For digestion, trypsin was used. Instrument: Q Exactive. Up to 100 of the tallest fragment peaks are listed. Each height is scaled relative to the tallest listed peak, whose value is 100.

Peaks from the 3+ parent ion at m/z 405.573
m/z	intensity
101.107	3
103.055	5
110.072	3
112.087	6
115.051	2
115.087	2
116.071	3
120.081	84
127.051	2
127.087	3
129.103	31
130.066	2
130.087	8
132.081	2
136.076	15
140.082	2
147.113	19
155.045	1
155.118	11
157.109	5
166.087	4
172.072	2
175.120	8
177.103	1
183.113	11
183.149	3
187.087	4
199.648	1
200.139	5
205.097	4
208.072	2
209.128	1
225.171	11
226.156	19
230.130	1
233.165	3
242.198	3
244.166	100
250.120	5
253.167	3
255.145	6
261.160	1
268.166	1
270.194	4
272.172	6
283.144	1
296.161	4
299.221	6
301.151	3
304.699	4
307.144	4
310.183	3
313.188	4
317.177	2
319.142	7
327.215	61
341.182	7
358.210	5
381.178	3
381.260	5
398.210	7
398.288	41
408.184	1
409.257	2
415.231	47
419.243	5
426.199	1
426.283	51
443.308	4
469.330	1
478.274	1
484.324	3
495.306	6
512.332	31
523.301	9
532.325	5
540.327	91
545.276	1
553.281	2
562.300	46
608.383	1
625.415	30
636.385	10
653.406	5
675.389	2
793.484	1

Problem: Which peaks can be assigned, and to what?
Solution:
y1: 147.113
y2: 244.166
y3: 358.210
y4: 415.231
y5: 562.300
y6: 675.389
b2: 270.194
b3: 327.215
b4: 426.283
b5: 540.327
b6: 653.406
y1-H2O: 129.103
y1-NH3: 130.087
y2-H2O: 226.156
y3-NH3: 341.182
y5-NH3: 545.276
b2-NH3: 253.167
b2-NH3 2+: 127.087
b4-NH3: 409.257
b5-NH3: 523.301
b6-NH3: 636.385
a2: 242.198
a3: 299.221
a4: 398.288
a5: 512.332
a6: 625.415
int GN: 172.072
int FG-CO: 177.103
int FG: 205.097
int IF-CO: 233.165
int IF: 261.160
int FGN: 319.142
K immonium: 101.107
R-NH3 immonium: 112.087
F immonium: 120.081

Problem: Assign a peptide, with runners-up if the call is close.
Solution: RLGVNIFGNPK - 99%

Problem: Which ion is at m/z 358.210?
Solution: m/z 358.210 represents y3, namely the last 3 residues (NPK), charge 1+.

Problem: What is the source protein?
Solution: Small ribosomal subunit protein uS4 (rpsD, A0A0B7GZT0, Treponema phagedenis), residues 13 to 23.

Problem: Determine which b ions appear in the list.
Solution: b2, b3, b4, b5 and b6.